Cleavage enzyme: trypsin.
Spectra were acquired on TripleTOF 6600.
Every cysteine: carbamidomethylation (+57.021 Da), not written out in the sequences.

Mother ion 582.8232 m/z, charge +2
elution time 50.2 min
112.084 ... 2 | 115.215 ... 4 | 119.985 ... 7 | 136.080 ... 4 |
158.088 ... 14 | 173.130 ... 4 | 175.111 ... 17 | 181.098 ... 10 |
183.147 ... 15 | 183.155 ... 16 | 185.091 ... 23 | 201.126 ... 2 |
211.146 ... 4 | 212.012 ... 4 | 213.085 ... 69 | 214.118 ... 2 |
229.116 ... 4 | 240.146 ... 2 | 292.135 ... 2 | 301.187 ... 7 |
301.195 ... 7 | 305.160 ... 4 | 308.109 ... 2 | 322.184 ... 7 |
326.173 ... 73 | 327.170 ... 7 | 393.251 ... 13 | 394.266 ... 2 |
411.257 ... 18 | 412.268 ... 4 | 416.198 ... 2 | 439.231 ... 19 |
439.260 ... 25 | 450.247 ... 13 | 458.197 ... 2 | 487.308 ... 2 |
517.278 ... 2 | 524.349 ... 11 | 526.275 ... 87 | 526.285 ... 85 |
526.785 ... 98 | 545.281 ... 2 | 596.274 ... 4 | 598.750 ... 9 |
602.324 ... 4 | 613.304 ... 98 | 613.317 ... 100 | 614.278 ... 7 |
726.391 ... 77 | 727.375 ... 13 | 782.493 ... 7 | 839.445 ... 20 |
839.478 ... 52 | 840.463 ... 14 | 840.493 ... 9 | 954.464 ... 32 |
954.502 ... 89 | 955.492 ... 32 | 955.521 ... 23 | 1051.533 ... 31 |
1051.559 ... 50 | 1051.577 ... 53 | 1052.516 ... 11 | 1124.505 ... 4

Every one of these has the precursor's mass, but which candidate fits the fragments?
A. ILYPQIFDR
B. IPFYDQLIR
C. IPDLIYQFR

C
In terms of matched b and y ions, the counts are 3 for A, 4 for B and 11 for C.

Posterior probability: 99%
Labelled peaks:
112.08: imm. R-NH3
158.09: y1-NH3
183.15: a2
185.09: int(PD-CO)
201.13: int(DL-CO)
211.15: b2
213.09: int(PD)
229.12: int(DL)
292.14: int(YQ)
305.16: y2-NH3
322.18: y2
326.17: b3
327.17: b3+i
411.26: a4
412.27: a4+i
439.26: b4
450.25: y3
517.28: y8-H2O²⁺
526.29: y8²⁺
526.79: y8²⁺+i
596.27: y4-NH3
602.32: int(PDLIY)
613.30: y4
726.39: y5
839.48: y6
840.49: y6+i
954.50: y7
955.49: y7+i
955.52: y7+i
1051.56: y8